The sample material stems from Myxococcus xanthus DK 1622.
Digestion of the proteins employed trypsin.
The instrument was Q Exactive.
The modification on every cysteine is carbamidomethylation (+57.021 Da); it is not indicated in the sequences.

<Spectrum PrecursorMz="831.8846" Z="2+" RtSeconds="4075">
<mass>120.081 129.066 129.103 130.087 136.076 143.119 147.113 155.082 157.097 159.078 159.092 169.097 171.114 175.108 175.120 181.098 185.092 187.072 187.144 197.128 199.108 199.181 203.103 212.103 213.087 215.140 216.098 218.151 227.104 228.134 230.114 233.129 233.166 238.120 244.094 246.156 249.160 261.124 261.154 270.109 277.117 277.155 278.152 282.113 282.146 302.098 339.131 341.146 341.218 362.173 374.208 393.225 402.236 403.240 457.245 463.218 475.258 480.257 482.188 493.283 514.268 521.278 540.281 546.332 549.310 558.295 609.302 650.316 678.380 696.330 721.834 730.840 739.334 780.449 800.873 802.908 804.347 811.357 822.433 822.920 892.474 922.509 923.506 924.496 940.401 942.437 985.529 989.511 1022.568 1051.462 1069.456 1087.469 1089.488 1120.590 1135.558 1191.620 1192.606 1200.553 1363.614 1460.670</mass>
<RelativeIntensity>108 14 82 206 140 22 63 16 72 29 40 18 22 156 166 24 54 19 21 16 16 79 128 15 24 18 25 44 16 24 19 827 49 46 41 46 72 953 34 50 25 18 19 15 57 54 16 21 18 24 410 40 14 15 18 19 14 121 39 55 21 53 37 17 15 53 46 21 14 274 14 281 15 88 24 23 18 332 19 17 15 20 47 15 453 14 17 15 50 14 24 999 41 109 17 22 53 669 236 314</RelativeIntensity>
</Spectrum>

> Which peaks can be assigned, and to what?
y1 +R 175.120 | y2 +A 246.156 | y3 +F 393.225 | y4 +S 480.257 | y5 +E 609.302 | y6 +S 696.330 | y7 +D 811.357 | y8 +E 940.401 | y9 +F 1087.469 | y10 +L 1200.553 | y11 +Y 1363.614 | y12 +P 1460.670 | y12^2+ 730.840 | b2 +TT 203.103 | b4 +PY 463.218 | y9-18 1069.456 | y12-18^2+ 721.834 | b2-18 185.092 | b3-18 282.146 | b5-18 558.295 | a2 175.108 | int. TP-28 171.114 | int. TP-18 181.098 | int. TP 199.108 | int. PY-28 233.129 | int. YL-28 249.160 | int. PY 261.124 | int. FE 277.117 | int. YL 277.155 | int. TPY 362.173 | int. PYL 374.208 | int. TPYL 475.258 | int. PYLF 521.278 | int. PYLFE 650.316 | immonium F 120.081 | immonium Y 136.076

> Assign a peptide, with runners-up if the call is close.
TTPYLFEDSESFAR (0.99)

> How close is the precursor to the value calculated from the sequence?
Expected m/z 831.8859; deviation -1.6 ppm.

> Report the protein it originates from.
Kynureninase (kynU, Q1DDU5), residues 2 to 15.

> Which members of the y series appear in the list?
y1, y2, y3, y4, y5, y6, y7, y8, y9, y10, y11 and y12.

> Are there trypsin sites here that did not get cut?
It has none.